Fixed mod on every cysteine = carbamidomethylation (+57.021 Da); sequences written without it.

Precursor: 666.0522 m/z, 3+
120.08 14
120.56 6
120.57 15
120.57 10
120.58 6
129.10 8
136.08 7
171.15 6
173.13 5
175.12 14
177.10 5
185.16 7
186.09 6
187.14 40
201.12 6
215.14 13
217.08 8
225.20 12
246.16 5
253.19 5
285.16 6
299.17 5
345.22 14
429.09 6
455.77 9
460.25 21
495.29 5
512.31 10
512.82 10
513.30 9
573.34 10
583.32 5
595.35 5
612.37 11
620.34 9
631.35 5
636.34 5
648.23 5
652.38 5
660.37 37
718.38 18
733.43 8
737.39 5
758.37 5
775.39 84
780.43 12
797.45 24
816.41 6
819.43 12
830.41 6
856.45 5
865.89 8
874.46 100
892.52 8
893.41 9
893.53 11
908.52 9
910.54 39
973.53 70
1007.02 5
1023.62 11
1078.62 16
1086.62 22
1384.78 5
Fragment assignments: 173.13 internal-SL-CO; 175.12 y(1); 186.09 internal-NA; 187.14 a(2); 201.12 internal-SL; 215.14 b(2); 246.16 y(2); 285.16 internal-NAV; 299.17 internal-LNA; 345.22 y(3); 460.25 y(4); 495.29 b(5)-H2O; 513.30 b(5); 573.34 y(5); 595.35 b(6)-NH3; 612.37 b(6); 660.37 y(6); 758.37 y(7)-NH3; 775.39 y(7); 797.45 b(8); 856.45 y(8)-H2O; 874.46 y(8); 892.52 b(9)-H2O; 910.54 b(9); 973.53 y(9); 1023.62 b(10); 1086.62 y(10); 1384.78 y(13)
Rank 1: TILNAVGQILVVDSLDVAR
Confidence in the match: near certain, 99%
Mods: none | Theoretical neutral mass: 1995.1364 Da | Precursor error: -0.8 ppm | Share of listed intensity explained: 66% | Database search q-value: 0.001 | Protein: Mitotic chromosome and X-chromosome-associated protein mix-1 (mix-1, Q09591) | Residues: 633-651 | Protein's organism: Caenorhabditis elegans | Observed mass: 1995.135 Da | Peptide ends: one end was not made by the enzyme | Residues the ladder does not order: T1-I2, L3-A5, G7-Q8

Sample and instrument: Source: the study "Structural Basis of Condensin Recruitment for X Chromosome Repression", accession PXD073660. Material from Caenorhabditis elegans was analysed. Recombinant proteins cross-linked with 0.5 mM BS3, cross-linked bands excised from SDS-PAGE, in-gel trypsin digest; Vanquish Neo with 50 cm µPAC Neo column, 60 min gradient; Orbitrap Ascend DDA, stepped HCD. Experimental condition: treatment: BS3 cross-linking; dose: 0.5 mM BS3; extract: in-gel trypsin digest of cross-linked bands. The digest was prepared with trypsin. The peptides were measured on Orbitrap Ascend.